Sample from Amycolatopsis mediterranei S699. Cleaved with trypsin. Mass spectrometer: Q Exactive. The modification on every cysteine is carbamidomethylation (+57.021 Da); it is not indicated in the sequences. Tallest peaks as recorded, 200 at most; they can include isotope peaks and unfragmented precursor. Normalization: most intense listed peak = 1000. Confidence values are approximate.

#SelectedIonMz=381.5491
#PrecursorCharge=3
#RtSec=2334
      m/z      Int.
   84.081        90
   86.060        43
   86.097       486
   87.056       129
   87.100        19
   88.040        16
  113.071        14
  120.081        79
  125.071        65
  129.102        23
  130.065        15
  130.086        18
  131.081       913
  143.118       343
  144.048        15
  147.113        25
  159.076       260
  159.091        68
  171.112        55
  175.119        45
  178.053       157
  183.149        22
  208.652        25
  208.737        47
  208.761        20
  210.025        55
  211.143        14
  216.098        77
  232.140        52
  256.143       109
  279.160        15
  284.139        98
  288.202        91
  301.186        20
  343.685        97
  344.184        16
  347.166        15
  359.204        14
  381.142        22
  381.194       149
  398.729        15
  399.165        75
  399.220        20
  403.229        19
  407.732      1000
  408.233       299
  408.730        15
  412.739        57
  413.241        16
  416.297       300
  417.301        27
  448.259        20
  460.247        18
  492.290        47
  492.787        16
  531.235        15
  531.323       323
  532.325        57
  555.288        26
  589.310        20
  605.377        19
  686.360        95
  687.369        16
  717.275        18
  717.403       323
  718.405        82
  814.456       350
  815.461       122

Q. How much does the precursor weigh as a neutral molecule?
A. Neutral mass = 3 × (m/z − 1.00728) = 1141.625 Da.

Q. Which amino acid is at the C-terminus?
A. Lysine [K].

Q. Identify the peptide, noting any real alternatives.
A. SAGLPWDLRK, 99%

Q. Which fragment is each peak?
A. 407.732 y6^2, 131.081 a2, 86.097 immonium L/I, 814.456 y6, 143.118 int GL-CO, 531.323 y4, 717.403 y5, 416.297 y3, 408.233 y6^2+i, 159.076 b2, 815.461 y6+i, 256.143 int PW-CO, 284.139 int PW, 84.081 immonium K-NH3, 718.405 y5+i, 216.098 b3, 399.165 int PWD, 159.091 immonium W, 532.325 y4+i, 171.112 int GL, 417.301 y3+i, 208.652 y3^2, 147.113 y1, 129.102 y1-H2O, 183.149 int LP-CO, 399.220 y6-NH3^2, 87.100 immonium L/I+i, 130.086 y1-NH3, 88.040 immonium D, 408.730 y6^2+2i, 398.729 y6-H2O^2, 211.143 int LP, 359.204 y5^2

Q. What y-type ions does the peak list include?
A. y1, y3, y4, y5 and y6.

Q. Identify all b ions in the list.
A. b2 and b3.